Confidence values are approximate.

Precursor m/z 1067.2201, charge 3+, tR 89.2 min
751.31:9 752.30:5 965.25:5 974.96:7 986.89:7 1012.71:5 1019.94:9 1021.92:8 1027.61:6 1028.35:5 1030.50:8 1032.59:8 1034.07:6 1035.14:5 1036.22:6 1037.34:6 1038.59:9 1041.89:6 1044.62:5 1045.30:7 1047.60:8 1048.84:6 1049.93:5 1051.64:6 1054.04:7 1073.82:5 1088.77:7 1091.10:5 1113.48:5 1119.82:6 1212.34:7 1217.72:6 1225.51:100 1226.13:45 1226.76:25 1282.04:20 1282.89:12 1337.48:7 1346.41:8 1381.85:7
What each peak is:
965.25 → y18(2+)
1119.82 → y21(2+) +PVL
1225.51 → y23(2+) +PN
1282.04 → y24(2+) +L
751.31 → b6
752.30 → b6 M+1
Candidate: FMC(+57.02)AQLPNPVLDSISIIDTPGILSGEKQR - 0.60
Neutral mass: 3198.638 Da

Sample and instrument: Source species: Mus musculus. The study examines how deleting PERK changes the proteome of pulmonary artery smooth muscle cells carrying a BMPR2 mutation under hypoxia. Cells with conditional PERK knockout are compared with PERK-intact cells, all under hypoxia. The sample: material: pulmonary artery smooth muscle cells; treatment: hypoxia. The digest was prepared with trypsin. Which instrument? Orbitrap Fusion ETD. Expect fragment mass errors of up to 0.5 m/z.